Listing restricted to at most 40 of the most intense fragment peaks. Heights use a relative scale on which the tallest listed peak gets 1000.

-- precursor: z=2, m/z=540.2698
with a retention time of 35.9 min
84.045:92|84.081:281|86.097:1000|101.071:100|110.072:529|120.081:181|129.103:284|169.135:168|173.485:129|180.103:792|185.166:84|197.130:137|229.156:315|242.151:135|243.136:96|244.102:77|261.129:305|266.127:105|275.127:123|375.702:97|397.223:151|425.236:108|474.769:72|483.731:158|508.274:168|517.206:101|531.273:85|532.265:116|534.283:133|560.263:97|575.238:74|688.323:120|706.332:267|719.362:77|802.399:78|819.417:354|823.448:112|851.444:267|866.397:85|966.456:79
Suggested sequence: IM(+15.99)IGDHHQL
Estimated confidence: 0.99
Runners-up: -
Mods: oxidation on M2; Elemental formula: C46H74N14O14S; Precursor mass error: +1.9 ppm; Share of listed intensity explained: 54%; Bonds covered: 5 of 8; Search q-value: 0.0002; Source protein: RNA helicase aquarius (AQR, O60306); Position in protein: 1092-1100; Protein's organism: Homo sapiens; Neutral mass: 1078.525 Da
Fragment matches: 397.223 (y3); 534.283 (y4); 706.332 (y6); 819.417 (y7); 966.456 (y8); 483.731 (y8^2); 261.129 (b2); 242.151 (y2-H2O); 243.136 (y2-NH3); 688.323 (y6-H2O); 197.130 (b2-CH4SO); 508.274 (precursor-CH4SO^2); 531.273 (precursor-H2O^2); 266.127 (internal HQ); 275.127 (internal HH); 84.045 (imm(Q-NH3)); 86.097 (imm(L/I)); 101.071 (imm(Q)); 110.072 (imm(H))

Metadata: Source species: Homo sapiens. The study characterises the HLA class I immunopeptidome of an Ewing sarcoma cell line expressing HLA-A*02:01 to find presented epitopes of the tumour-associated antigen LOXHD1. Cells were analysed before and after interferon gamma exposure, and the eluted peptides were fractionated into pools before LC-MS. Sample conditions: run type: fraction series; strain: SK-N-MC expressing HLA-A*02:01; material: cells; health: Ewing sarcoma; treatment: interferon gamma; dose: 100 IU/mL; time: 24 h; extract: HLA class I peptides (bb7.2 immunoprecipitation); fraction: 6. The spectra come from peptides that were not subjected to protease digestion. The peptide ions were fragmented by HCD; the mass spectrometer was Orbitrap Fusion.